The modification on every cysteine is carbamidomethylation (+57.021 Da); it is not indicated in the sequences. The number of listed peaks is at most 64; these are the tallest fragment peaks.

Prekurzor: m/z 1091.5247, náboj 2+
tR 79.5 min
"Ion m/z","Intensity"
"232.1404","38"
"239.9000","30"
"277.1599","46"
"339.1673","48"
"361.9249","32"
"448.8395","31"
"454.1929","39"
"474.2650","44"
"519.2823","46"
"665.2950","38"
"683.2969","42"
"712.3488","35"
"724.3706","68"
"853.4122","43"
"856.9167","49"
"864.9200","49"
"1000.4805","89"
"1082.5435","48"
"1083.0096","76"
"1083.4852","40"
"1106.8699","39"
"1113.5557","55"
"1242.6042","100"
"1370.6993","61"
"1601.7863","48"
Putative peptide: (-17.03)-QVQDQTEKELFESYIEGR
Reliability: 0.99
Modified residues: cyclisation to pyroglutamate on the N-terminus
Share of listed intensity explained: 64%
Bond coverage: 11 of 17
Species: Bos taurus
Peak assignments:
m/z 232.1404: y2
m/z 339.1673: b3
m/z 454.1929: b4
m/z 474.2650: y4
m/z 665.2950: b6-H2O
m/z 683.2969: b6
m/z 724.3706: y6
m/z 853.4122: y7
m/z 864.9200: y14++
m/z 1000.4805: y8
m/z 1083.0096: precursor-NH3++
m/z 1113.5557: y9
m/z 1242.6042: y10
m/z 1370.6993: y11

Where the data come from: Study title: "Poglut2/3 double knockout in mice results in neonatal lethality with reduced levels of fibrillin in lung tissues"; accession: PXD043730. Sample: Mus musculus. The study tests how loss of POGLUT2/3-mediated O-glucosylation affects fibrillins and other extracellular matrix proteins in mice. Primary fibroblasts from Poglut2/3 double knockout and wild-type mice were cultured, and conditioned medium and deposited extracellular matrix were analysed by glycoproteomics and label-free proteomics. Protease: trypsin. Recorded with HCD fragmentation (instrument: Q Exactive).